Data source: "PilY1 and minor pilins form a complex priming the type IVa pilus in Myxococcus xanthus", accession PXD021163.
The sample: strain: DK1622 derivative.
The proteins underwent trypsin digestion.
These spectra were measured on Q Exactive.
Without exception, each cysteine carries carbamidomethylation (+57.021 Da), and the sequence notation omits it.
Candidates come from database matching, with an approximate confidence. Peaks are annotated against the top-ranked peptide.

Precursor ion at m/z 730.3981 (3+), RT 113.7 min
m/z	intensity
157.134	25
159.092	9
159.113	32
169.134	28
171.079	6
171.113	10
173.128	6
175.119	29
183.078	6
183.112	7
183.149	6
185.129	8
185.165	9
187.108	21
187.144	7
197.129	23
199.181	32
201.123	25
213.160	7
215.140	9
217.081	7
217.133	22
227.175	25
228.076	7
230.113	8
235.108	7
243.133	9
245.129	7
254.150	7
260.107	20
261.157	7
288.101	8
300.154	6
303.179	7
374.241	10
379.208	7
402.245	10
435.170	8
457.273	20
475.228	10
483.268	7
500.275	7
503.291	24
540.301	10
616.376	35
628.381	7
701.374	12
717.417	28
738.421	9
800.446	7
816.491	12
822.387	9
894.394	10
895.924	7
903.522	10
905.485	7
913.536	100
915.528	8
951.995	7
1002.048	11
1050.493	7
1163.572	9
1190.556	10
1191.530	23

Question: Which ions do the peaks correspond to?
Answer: 261.157 [y3+ +GGK], 374.241 [y4+ +L], 503.291 [y5+ +E], 616.376 [y6+ +L], 717.417 [y7+ +T], 816.491 [y8+ +V], 913.536 [y9+ +P], 457.273 [y9++], 227.175 [b2+ +LI], 1050.493 [b9+], 1163.572 [b10+ +L], 187.108 [y2-NH3+], 199.181 [a2+], 300.154 [int. ELG], 540.301 [int. PVTLE]

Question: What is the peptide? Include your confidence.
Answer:
* LIMQYASENLIPVTLELGGK [firm, 99%]

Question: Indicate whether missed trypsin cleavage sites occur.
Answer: Zero.